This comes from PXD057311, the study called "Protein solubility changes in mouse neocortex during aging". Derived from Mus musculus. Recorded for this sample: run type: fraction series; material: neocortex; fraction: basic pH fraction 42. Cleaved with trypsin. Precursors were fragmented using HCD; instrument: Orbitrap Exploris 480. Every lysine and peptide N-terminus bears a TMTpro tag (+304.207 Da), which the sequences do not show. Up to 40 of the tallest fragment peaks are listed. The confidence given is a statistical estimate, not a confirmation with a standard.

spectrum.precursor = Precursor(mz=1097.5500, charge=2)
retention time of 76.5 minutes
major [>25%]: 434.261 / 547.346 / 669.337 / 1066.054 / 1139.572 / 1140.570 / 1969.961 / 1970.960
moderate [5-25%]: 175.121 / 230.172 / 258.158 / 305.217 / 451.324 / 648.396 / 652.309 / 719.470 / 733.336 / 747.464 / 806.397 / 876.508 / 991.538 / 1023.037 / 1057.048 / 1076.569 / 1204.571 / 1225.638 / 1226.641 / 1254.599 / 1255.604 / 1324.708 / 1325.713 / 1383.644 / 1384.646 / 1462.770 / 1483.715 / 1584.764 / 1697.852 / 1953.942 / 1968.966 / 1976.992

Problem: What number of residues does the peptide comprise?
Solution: It contains 16 residues.

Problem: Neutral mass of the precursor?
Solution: Neutral mass = 2 × (m/z − 1.00728) = 2193.085 Da.

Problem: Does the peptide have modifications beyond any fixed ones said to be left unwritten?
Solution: Yes, it has oxidation on M15.

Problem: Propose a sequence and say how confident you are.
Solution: EITVEDSFVHPANEM[Oxidation]R
Certainty: secure
Alternatives: none

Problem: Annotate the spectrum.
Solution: 175.121 [y1], 258.158 [y2-CH4SO], 305.217 [whole tag], 434.261 [b1], 547.346 [b2], 648.396 [b3], 669.337 [y6-CH4SO], 719.470 [a4], 733.336 [y6], 747.464 [b4], 806.397 [y7-CH4SO], 876.508 [b5], 991.538 [b6], 1139.572 [y10-CH4SO], 1140.570 [y10-CH4SO 13C], 1225.638 [b8], 1226.641 [b8 13C], 1254.599 [y11-CH4SO], 1324.708 [b9], 1383.644 [y12-CH4SO]

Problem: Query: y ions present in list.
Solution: y1 and y6.

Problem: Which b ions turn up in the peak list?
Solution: b1, b2, b3, b4, b5, b6, b8 and b9.

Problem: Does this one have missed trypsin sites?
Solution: No.

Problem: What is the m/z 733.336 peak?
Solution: At m/z 733.336 the ion is y6, which denotes the last 6 residues (PANEMR), charge 1+.